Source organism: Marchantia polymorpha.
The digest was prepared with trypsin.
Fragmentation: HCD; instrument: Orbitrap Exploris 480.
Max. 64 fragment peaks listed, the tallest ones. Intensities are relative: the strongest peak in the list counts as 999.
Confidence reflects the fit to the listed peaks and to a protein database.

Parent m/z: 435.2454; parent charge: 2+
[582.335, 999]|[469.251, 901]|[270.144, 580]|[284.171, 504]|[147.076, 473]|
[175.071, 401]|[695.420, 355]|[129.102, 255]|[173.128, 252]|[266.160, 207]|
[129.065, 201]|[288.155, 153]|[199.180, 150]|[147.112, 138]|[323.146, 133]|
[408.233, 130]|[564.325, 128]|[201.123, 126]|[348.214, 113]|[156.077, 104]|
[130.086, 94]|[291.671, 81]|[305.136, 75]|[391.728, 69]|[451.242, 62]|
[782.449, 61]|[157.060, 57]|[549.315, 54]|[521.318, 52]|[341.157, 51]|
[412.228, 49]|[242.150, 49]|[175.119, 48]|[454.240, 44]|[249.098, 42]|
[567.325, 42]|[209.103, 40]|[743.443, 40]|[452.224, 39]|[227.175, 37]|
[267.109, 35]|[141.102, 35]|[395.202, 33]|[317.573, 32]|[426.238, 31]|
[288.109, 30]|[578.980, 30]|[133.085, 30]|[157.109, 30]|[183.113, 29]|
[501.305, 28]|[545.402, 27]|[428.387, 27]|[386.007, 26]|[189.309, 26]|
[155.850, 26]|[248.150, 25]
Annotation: 582.335 (y5) | 469.251 (y4) | 270.144 (b3-H2O) | 284.171 (y2) | 147.076 (a2) | 175.071 (b2) | 695.420 (y6) | 129.102 (y1-H2O) | 173.128 (int(SL-CO)) | 266.160 (y2-H2O) | 288.155 (b3) | 199.180 (int(LL-CO)) | 147.112 (y1) | 323.146 (int(GQH)) | 201.123 (int(SL)) | 348.214 (y6(2+)) | 130.086 (y1-NH3) | 291.671 (y5(2+)) | 391.728 (y7(2+)) | 451.242 (y4-H2O) | 782.449 (y7) | 157.060 (b2-H2O) | 412.228 (y3) | 452.224 (y4-NH3) | 227.175 (int(LL)) | 395.202 (y3-NH3) | 426.238 (prec-H2O(2+)) | 183.113 (int(SL-H2O))
Candidate: SSLLGQHK
Confidence in the match: high, 99%
Modifications: none
Molecular formula: C37H64N12O12
Calculated monoisotopic mass: 868.4767 Da
Precursor error: -0.5 ppm
Cleavages seen: 7 of 7
Stretches of unproven order: none